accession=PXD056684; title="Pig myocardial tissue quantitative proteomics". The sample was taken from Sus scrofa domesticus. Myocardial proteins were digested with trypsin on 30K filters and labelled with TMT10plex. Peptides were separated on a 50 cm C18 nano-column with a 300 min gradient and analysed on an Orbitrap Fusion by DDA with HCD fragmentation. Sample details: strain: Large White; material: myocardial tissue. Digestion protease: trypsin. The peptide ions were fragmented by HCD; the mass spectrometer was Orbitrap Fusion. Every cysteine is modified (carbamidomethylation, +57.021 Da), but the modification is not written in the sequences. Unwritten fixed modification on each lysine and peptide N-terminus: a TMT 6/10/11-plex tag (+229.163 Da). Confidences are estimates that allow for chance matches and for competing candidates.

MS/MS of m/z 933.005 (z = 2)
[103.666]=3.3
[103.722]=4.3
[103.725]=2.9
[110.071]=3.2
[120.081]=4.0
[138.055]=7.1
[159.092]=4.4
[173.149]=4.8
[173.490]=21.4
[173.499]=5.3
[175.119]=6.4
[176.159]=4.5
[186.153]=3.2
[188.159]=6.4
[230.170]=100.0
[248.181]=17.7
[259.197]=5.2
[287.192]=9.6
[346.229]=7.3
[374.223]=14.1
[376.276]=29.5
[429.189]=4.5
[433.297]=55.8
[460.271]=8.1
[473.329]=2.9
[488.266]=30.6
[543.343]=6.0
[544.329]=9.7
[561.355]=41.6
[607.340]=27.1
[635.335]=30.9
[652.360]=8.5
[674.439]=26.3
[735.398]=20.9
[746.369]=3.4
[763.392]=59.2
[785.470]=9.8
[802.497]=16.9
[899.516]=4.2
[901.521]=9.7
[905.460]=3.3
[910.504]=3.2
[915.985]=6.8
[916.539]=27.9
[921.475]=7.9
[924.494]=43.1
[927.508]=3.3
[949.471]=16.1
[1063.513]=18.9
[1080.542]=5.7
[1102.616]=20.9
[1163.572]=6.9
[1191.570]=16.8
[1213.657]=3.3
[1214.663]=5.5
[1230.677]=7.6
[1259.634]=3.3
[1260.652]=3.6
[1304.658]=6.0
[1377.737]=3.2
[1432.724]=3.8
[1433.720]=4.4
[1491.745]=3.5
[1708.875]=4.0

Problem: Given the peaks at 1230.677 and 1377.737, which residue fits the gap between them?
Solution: The gap is 147.060, which matches phenylalanine (F), residue mass 147.068.

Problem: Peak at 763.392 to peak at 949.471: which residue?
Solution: The difference is 186.079, which corresponds to tryptophan (W), residue mass 186.079.

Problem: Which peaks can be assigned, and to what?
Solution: 376.276 (y1), 433.297 (y2), 561.355 (y3), 674.439 (y4), 802.497 (y5), 916.539 (y6), 1102.616 (y7), 1230.677 (y8), 1377.737 (y9), 287.192 (b1), 374.223 (b2), 488.266 (b3), 635.335 (b4), 763.392 (b5), 949.471 (b6), 1063.513 (b7), 1191.570 (b8), 1304.658 (b9), 1432.724 (b10), 543.343 (y3-H2O), 544.329 (y3-NH3), 785.470 (y5-NH3), 899.516 (y6-NH3), 1213.657 (y8-NH3), 746.369 (b5-NH3), 259.197 (a1), 346.229 (a2), 460.271 (a3), 607.340 (a4), 735.398 (a5), 921.475 (a6), 1163.572 (a8), 924.494 (prec-NH3++), 429.189 (internal-QWN), 120.081 (immonium F), 159.092 (immonium W), 230.170 (cleaved tag), 1433.720 (b10 M+1)

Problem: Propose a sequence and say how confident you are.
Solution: GSNFQWNQLQGK, 0.99

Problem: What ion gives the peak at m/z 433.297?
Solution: The peak at m/z 433.297 belongs to y2, i.e. the last 2 residues (GK), charge 1+.

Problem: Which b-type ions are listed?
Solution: b1, b2, b3, b4, b5, b6, b7, b8, b9 and b10.

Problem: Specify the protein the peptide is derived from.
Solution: Serotransferrin (TF, P09571), residues 103 to 114 (not unique: other genes encoding it, 26).